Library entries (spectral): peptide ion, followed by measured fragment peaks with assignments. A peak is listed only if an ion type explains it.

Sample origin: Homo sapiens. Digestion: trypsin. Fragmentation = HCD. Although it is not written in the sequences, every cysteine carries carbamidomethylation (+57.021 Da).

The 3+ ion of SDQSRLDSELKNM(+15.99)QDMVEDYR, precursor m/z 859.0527
1) 136.075;9 [Imm-Y]
2) 175.119;16 [y1+]
3) 321.157;4 [y2-NH3+]
4) 338.182;100 [y2+]
5) 582.251;14 [y4+]
6) 678.332;7 [b12-H2O++]
7) 678.826;16 [b12-NH3++]
8) 681.325;12 [y5+]
9) 687.335;18 [b6+]
10) 802.372;16 [b7+]
11) 812.359;23 [y6+]
12) 837.722;17 [precursor-CH4SO+++]
13) 853.371;7 [precursor-NH3+++]
14) 889.401;6 [b8+]
15) 927.393;18 [y7+]
16) 1018.452;40 [b9+]
17) 1055.447;13 [y8+]
18) 1103.527;15 [a10+]
19) 1119.490;9 [b19++]
20) 1131.519;28 [b10+]
21) 1138.485;18 [y9-CH4SO+]
22) 1259.621;21 [b11+]
23) 1316.519;11 [y10+]
P(correct): 99%

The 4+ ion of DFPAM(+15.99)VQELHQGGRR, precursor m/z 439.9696
1) 110.071;33 [Imm-H]
2) 120.081;85 [Imm-F]
3) 130.086;20 [y3+++]
4) 175.121;28 [y1+]
5) 235.108;100 [a2+]
6) 263.104;7 [b2+]
7) 316.133;14 [int. PAM(+15.99)]
8) 355.693;16 [y6++]
9) 412.235;19 [y7++]
10) 476.756;20 [y8++]
11) 531.780;5 [y9-H2O++]
12) 532.277;11 [y9-NH3++]
13) 540.786;24 [y9++]
14) 556.305;12 [y5-NH3+]
15) 573.318;7 [y5+]
16) 590.319;33 [y10++]
17) 631.837;28 [y11-CH4SO++]
18) 663.841;11 [y11++]
19) 667.354;47 [y12-CH4SO++]
20) 699.357;12 [y12++]
P(correct): 99%

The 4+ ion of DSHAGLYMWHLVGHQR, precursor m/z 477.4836
1) 110.071;91 [Imm-H]
2) 136.076;100 [Imm-Y]
3) 159.092;55 [Imm-W]
4) 175.119;16 [y1+]
5) 223.156;14 [int. HL-CO]
6) 251.152;13 [int. HL]
7) 282.828;13 [y7+++]
8) 303.178;12 [y2+]
9) 324.145;14 [int. WH]
10) 340.126;8 [b3+]
11) 423.740;29 [y7++]
12) 440.241;11 [y3+]
13) 468.184;21 [b5+]
14) 480.235;7 [y4-NH3+]
15) 497.254;44 [y4+]
16) 508.267;11 [y8-NH3++]
17) 553.274;13 [a6+]
18) 581.272;20 [b6+]
19) 596.328;53 [y5+]
20) 709.407;50 [y6+]
21) 744.328;12 [b7+]
22) 846.469;16 [y7+]
P(correct): 99%

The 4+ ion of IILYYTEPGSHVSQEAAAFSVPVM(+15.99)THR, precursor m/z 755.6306
1) 120.081;39 [Imm-F]
2) 136.076;43 [Imm-Y]
3) 175.119;10 [y1+]
4) 199.180;100 [a2+]
5) 217.097;6 [int. FS-H2O]
6) 227.176;81 [b2+]
7) 231.097;5 [int. TE]
8) 235.108;5 [int. FS]
9) 249.160;24 [int. LY-CO]
10) 277.155;19 [int. LY]
11) 299.139;12 [int. YY-CO]
12) 327.134;8 [int. YY]
13) 340.260;21 [b3+]
14) 346.696;9 [y6-CH4SO++]
15) 378.694;40 [y6++]
16) 390.240;5 [int. ILY]
17) 413.223;5 [y3+]
18) 440.218;6 [int. LYY]
19) 478.240;6 [int. PGSHV]
20) 496.263;6 [y4-CH4SO+]
21) 560.262;8 [y4+]
22) 659.331;6 [y5+]
23) 692.384;70 [y6-CH4SO+]
24) 791.453;7 [y7-CH4SO+]
25) 855.452;11 [y7+]
26) 878.483;16 [y8-CH4SO+]
27) 942.481;25 [y8+]
28) 1025.551;10 [y9-CH4SO+]
29) 1030.525;6 [y20-CH4SO++]
30) 1062.526;10 [y20++]
31) 1089.553;16 [y9+]
32) 1096.586;7 [y10-CH4SO+]
33) 1160.594;10 [y10+]
34) 1231.622;4 [y11+]
P(correct): 99%